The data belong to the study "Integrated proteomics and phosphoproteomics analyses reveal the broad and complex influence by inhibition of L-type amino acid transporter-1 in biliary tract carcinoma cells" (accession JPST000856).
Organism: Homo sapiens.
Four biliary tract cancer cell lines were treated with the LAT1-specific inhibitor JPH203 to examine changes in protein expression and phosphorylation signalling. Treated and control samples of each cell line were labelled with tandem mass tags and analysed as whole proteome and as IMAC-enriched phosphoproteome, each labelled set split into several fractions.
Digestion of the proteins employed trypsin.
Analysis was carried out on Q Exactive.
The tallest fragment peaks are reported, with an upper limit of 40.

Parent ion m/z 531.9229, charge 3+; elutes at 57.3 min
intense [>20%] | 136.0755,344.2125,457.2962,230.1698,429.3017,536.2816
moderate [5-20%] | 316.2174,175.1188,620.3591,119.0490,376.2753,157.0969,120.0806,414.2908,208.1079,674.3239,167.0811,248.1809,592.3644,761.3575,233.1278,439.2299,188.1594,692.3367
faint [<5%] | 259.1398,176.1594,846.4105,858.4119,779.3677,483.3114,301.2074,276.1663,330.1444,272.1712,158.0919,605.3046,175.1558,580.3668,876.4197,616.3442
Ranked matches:
1. [TMT6plex]-NLYPSSS[Phospho]PYTR (confidence 0.90)
2. [TMT6plex]-NLYPSS[Phospho]SPYTR (confidence 0.05)
Same sequence; the site is what is uncertain.
Mods: a TMT 6/10/11-plex tag on the N-terminus and phosphorylation on S7
Elemental formula: C65[13C]4H106N16[15N]O24P
Calculated monoisotopic mass: 1592.7439 Da
Precursor mass error: +1.9 ppm
Protein: Protein SGT1 homolog (SUGT1, Q9Y2Z0)
Precursor neutral mass: 1592.747 Da
Residues whose order the peaks leave open: P4-S7
Annotation (best match): 136.08: Y immonium; 158.09: y1-NH3; 175.12: y1; 230.17: cleaved tag; 259.14: y2-NH3; 276.17: y2; 316.22: a1; 344.21: b1; 429.30: a2; 439.23: y3; 457.30: b2; 536.28: y4; 592.36: a3; 605.30: y5-H3PO4; 620.36: b3; 692.34: y6-H3PO4; 779.37: y7-H3PO4; 876.42: y8-H3PO4